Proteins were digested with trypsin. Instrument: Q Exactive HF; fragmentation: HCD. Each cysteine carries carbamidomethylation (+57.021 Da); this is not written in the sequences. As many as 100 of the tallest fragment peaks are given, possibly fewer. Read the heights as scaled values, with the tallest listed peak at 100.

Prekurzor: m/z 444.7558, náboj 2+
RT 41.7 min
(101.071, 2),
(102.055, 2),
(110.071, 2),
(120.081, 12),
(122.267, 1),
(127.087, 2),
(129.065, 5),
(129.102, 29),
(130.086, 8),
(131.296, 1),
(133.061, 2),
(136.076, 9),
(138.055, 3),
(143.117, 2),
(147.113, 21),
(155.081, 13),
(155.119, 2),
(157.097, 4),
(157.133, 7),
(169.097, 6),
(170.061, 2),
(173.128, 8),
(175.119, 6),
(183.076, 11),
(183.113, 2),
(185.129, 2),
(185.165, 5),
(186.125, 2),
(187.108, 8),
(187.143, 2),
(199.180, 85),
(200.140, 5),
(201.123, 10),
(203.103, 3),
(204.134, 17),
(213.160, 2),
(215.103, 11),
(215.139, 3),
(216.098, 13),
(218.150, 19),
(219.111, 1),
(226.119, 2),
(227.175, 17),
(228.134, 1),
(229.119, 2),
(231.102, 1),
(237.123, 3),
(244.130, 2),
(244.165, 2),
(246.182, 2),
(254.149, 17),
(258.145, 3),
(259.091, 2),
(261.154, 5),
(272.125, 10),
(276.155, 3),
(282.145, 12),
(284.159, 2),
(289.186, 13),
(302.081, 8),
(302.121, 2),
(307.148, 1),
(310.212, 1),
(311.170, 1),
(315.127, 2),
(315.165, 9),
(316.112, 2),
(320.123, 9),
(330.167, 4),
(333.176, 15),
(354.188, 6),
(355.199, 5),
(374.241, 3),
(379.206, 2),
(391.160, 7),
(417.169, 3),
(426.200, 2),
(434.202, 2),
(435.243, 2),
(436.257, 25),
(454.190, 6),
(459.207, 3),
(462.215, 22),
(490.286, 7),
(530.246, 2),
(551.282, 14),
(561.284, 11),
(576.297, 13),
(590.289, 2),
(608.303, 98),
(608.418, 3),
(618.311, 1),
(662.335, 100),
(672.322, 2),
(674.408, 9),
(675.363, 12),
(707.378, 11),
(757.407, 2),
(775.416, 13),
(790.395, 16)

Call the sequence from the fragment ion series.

The 2+ precursor ion, m/z 444.7558, has neutral mass 887.497 Da.

In the y series, reading runs from the C-terminus and begins at water plus a proton (19.018):
y1 147.113: +128.095 = K
y2 204.134: +57.021 = G
y3 333.176: +129.042 = E
y4 462.215: +129.039 = E
y5 561.284: +99.069 = V
y6 662.335: +101.051 = T
y7 775.416: +113.081 = L/I
Step from the final y ion to the whole peptide (MH+): 113.09 = L/I

The peptide LITVEEGK is the match, with a theoretical mass of 887.496 Da. Caveat: nothing in these steps tells L from I.

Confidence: secure, 99%
What each peak is:
147.11  y1
204.13  y2
333.18  y3
462.22  y4
561.28  y5
662.34  y6
775.42  y7
227.18  b2
129.10  y1-H2O
130.09  y1-NH3
186.13  y2-H2O
187.11  y2-NH3
315.17  y3-H2O
757.41  y7-H2O
379.21  y7-H2O++
310.21  b3-H2O
199.18  a2
316.11  EEG internal
330.17  TVE internal
459.21  TVEE internal
102.06  Imm-E